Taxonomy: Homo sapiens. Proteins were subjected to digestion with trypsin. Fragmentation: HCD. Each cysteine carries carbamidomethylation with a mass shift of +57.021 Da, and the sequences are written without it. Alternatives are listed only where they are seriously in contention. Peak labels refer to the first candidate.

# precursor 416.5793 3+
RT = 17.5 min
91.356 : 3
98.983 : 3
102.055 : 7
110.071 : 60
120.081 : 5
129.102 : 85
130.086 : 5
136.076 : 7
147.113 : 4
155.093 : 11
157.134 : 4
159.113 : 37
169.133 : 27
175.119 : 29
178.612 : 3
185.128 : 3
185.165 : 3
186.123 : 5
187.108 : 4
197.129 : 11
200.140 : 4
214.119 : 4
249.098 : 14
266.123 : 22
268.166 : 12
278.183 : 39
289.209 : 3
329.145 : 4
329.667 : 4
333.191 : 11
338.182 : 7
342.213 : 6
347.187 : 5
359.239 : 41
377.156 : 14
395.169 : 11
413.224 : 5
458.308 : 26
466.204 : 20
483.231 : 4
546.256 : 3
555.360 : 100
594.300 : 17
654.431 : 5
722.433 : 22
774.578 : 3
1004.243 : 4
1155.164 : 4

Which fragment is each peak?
{"175.12": "y1", "359.24": "y3", "458.31": "y4", "555.36": "y5", "278.18": "y5 2+", "654.43": "y6", "266.12": "b2", "395.17": "b3", "466.20": "b4", "594.30": "b5", "347.19": "b6 2+", "342.21": "y3-NH3", "249.10": "b2-NH3", "377.16": "b3-H2O", "338.18": "b6-H2O 2+", "157.13": "internal-AI-CO", "169.13": "internal-VP-CO", "185.13": "internal-AI", "197.13": "internal-VP", "200.14": "internal-AK", "268.17": "internal-PVA", "329.15": "internal-QEA", "102.06": "E immonium", "110.07": "H immonium"}

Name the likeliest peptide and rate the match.
* HQEAKVPVAIR 0.99